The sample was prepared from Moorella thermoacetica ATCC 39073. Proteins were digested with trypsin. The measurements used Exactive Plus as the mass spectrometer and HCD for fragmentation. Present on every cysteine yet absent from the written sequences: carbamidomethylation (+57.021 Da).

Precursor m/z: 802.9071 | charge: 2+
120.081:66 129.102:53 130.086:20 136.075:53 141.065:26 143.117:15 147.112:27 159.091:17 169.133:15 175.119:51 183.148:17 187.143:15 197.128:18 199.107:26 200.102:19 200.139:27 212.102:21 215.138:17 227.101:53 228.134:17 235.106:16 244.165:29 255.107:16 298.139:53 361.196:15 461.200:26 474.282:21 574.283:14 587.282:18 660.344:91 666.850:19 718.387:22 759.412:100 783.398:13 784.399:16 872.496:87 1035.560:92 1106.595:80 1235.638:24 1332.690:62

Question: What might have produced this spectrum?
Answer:
1. GTNPEAYIVGEIWR (99%)

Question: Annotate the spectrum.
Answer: imm. Y 136.075; b(2)-H2O 141.065; imm. W 159.091; y(1) 175.119; int PE-CO 199.107; int NP 212.102; int PE 227.101; int AY 235.106; b(3)-H2O 255.107; int PEA 298.139; y(2) 361.196; int PEAY 461.200; y(3) 474.282; int PEAYI 574.283; y(5) 660.344; y(11)²⁺ 666.850; y(6) 759.412; y(7) 872.496; y(8) 1035.560; y(9) 1106.595; y(10) 1235.638; y(11) 1332.690

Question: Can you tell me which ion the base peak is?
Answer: Ion: y(6). m/z: 759.412. Corresponds to the last 6 residues (VGEIWR), charge 1+.